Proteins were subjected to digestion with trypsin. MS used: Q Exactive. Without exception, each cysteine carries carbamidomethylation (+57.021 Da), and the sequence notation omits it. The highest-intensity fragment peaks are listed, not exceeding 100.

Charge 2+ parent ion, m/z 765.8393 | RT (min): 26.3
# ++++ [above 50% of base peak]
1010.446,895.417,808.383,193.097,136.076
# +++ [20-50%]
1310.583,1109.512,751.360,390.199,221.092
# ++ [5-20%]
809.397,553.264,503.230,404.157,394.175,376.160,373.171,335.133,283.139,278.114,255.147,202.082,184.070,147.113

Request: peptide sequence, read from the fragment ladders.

The precursor ion at m/z 765.8393 carries charge 2+, so its neutral mass is 1529.664 Da.

y ladder from the C-terminus, baseline water + proton = 19.018:
y1 147.113: +128.095 = K
y3 390.199: +243.086 = maybe D + Q, or E + N, or G + W; order not shown
y4 553.264: +163.065 = Y
y6 751.360: +198.096 = maybe P + T; order not shown
y7 808.383: +57.023 = G
y8 895.417: +87.034 = S
y9 1010.446: +115.029 = D
y10 1109.512: +99.066 = V
y ion 1310.583: +201.071 = maybe N + S; order not shown
Final y -> MH+: 220.09 = maybe G + Y; order not shown

Series: b; read from: N-terminus; start: a proton (1.007):
b2 221.092: +220.085 = maybe G + Y; order not shown
b3 278.114: +57.022 = G
b4 335.133: +57.019 = G

Across the two ladders, b 335.133 to the complement of y 1109.512: 87.03 = S

Result: {220.085}GGSVDSG{198.096}Y{243.086}K, incomplete where a mass is shown.

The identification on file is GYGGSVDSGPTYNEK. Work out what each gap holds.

GY weighs 220.085, for the gap of 220.085.
PT weighs 198.100, for the gap of 198.096.
NE weighs 243.086, for the gap of 243.086.
The whole peptide comes to 1529.663 Da, against 1529.664 measured.

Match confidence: 0.99
Annotated peaks: 147.113: y1+ | 390.199: y3+ | 553.264: y4+ | 751.360: y6+ | 808.383: y7+ | 895.417: y8+ | 1010.446: y9+ | 1109.512: y10+ | 1310.583: y13+ | 221.092: b2+ | 278.114: b3+ | 335.133: b4+ | 373.171: y3-NH3+ | 404.157: b5-H2O+ | 503.230: b6-H2O+ | 193.097: a2+ | 184.070: GGS-H2O internal | 202.082: GGS internal | 136.076: imm. Y